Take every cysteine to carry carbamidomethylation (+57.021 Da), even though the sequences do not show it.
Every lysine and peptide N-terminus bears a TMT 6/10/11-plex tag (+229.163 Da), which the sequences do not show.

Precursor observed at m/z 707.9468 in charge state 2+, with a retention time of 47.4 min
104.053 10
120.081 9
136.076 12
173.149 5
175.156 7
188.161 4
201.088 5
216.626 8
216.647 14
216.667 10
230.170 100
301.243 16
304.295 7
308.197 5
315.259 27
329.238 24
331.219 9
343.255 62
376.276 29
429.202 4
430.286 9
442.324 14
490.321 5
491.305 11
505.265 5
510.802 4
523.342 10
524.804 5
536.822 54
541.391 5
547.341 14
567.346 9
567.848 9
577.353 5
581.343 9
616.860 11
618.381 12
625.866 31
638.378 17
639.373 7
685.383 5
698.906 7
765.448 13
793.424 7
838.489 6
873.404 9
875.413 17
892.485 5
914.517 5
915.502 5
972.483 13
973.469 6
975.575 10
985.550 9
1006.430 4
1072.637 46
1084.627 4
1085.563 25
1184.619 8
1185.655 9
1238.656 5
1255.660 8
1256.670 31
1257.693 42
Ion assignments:
- y1+, 376.28
- y2+, 490.32
- y3+, 547.34
- y4+, 618.38
- y5+, 765.45
- y8+, 1072.64
- y8++, 536.82
- b1+, 343.26
- a1+, 315.26
- internal PPI, 308.20
- imm F, 120.08
- cleaved tag, 230.17
Best hit: LPPIFAGNK
Match confidence: 99%
Molecular formula: C62[13C]8H113N13[15N]2O15; Theoretical neutral mass: 1413.8750 Da; Intensity explained: 41%; Cleavages seen: 6 of 8; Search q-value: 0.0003

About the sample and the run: Species of origin: Rattus norvegicus. Experimental condition: material: adenohypophysis; multiplexed conditions: negative control and GnRH (gonadorelin) treated. Cleavage enzyme: trypsin. How were the spectra acquired? On Q Exactive HF, using HCD.